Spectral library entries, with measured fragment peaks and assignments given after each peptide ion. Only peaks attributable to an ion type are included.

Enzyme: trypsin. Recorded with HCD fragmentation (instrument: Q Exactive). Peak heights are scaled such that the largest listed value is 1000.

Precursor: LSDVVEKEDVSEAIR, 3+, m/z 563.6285
173.09 ... 233 int. EA-CO
173.13 ... 559 a_2
175.12 ... 283 y_1
187.11 ... 381 int. VS
201.09 ... 286 int. EA
201.12 ... 375 b_2
215.10 ... 377 int. DV
298.14 ... 217 b_3-H2O
302.13 ... 453 int. SDV
316.15 ... 295 b_3
359.24 ... 306 y_3
488.28 ... 160 y_4
523.78 ... 396 y_9 2+
575.32 ... 746 y_5
579.30 ... 168 y_10-H2O 2+
588.30 ... 187 y_10 2+
637.83 ... 309 y_11 2+
674.38 ... 395 y_6
687.37 ... 212 y_12 2+
744.88 ... 270 y_13 2+
745.38 ... 295 y_13 2+ isotope
788.40 ... 494 y_14 2+
789.41 ... 700 y_7
918.45 ... 1000 y_8
1046.55 ... 558 y_9
1175.59 ... 526 y_10
1274.66 ... 160 y_11
Est. probability: 99%

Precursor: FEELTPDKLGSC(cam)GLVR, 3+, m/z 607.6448
102.06 ... 74 immonium E
120.08 ... 1000 immonium F
175.12 ... 102 y_1
197.13 ... 66 int. LT-H2O
213.09 ... 109 int. PD
215.14 ... 122 int. LT
243.13 ... 89 int. EL
244.13 ... 54 int. DK
249.12 ... 615 a_2
259.09 ... 88 int. EE
277.12 ... 460 b_2
341.18 ... 171 int. PDK
406.16 ... 224 b_3
442.23 ... 74 int. TPDK
444.29 ... 68 y_4
454.26 ... 107 int. PDKL
495.28 ... 146 y_9 2+
552.80 ... 55 y_10 2+
601.32 ... 589 y_11 2+
604.32 ... 72 y_5
642.84 ... 52 y_12-H2O 2+
651.84 ... 282 y_12 2+
691.35 ... 111 y_6
708.38 ... 49 y_13 2+
748.38 ... 704 y_7
763.90 ... 133 y_14-H2O 2+
772.91 ... 179 y_14 2+
837.43 ... 50 y_15 2+
861.46 ... 439 y_8
989.56 ... 140 y_9
1104.58 ... 99 y_10
1201.63 ... 315 y_11
Est. probability: 99%